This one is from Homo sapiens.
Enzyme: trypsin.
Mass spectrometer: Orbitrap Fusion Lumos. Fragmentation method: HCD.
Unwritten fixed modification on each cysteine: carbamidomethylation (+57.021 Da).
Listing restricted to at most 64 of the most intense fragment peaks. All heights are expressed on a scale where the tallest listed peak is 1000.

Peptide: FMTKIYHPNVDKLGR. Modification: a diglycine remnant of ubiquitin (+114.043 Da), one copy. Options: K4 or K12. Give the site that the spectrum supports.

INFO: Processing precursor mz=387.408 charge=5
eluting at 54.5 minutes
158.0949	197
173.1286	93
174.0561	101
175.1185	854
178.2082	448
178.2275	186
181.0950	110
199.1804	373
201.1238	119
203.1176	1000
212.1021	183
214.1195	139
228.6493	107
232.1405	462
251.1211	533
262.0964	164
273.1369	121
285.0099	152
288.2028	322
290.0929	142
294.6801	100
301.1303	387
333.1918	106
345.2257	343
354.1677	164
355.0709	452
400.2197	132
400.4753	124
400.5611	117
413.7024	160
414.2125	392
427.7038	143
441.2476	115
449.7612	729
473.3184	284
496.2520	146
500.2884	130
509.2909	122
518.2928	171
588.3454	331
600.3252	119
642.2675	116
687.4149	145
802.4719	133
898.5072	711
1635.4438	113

K4 bears the modification, and the peptide is FMTK[GG]IYHPNVDKLGR. It is K4, and not K12, that fits y8^2 at 449.7612, y5 at 588.3454 and y8 at 898.5072.

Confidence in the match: 99%
Matched peaks:
ion	m/z
y1	175.12
y8^2	449.76
y8	898.51
a2	251.12
y2	232.14
internal-IYH	414.21
internal-YH	301.13
y3	345.23
y5	588.35
y4	473.32
y1-17	158.09
internal-PN	212.10
y9^2	518.29
y6	687.41
internal-NV	214.12
y10^3	400.22
y9-18^2	509.29
internal-YH-28	273.14
y8-17^2	441.25
y4-17^2	228.65
y5^2	294.68